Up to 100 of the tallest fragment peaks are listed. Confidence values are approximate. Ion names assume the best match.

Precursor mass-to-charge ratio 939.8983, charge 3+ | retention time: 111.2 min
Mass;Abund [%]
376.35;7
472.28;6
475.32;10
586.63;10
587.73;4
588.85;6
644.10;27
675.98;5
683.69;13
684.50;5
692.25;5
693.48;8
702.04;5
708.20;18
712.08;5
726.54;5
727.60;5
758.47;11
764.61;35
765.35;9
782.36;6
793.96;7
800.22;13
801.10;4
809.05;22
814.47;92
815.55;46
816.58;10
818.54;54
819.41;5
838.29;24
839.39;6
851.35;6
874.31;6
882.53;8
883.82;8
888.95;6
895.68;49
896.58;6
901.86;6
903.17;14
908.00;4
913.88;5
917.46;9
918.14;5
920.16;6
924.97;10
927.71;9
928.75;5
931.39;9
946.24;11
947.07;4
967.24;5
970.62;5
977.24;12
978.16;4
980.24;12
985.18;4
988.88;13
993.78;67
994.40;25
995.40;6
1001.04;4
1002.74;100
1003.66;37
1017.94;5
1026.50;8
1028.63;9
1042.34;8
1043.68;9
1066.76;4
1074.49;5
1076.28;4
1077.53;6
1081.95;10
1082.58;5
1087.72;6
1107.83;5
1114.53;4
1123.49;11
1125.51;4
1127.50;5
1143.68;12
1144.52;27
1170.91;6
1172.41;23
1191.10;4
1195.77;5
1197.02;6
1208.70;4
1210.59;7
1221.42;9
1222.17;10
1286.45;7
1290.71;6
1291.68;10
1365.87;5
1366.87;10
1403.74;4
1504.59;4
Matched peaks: {"376.35": "y1", "475.32": "y2", "586.63": "b7^2", "644.10": "b8^2", "693.48": "y10-H2O^2", "708.20": "b9^2", "764.61": "b10^2", "814.47": "y5", "815.55": "y5 isotope", "838.29": "b11^2", "895.68": "b12^2", "927.71": "y6", "928.75": "y6 isotope", "946.24": "b13^2", "993.78": "b14-H2O^2", "1002.74": "b14^2", "1028.63": "y7", "1143.68": "y8", "1172.41": "b17^2", "1222.17": "b18^2", "1290.71": "y9", "1403.74": "y10"}
Putative peptide: [+229.1629]-K[+229.1629]SGLVVEDQLFDTLPLEVK[+229.1629]
How sure: 99%
Intensity explained: 47% | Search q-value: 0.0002 | Species: Mus musculus | Precursor neutral mass: 2816.673 Da | Stretches of unproven order: K1-E7, P15-E17

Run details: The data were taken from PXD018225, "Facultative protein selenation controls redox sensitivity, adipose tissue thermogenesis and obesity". Organism of origin: Mus musculus. Digestion: trypsin. These are CID spectra acquired on LTQ Orbitrap Velos. Fragment tolerance: 0.5 m/z.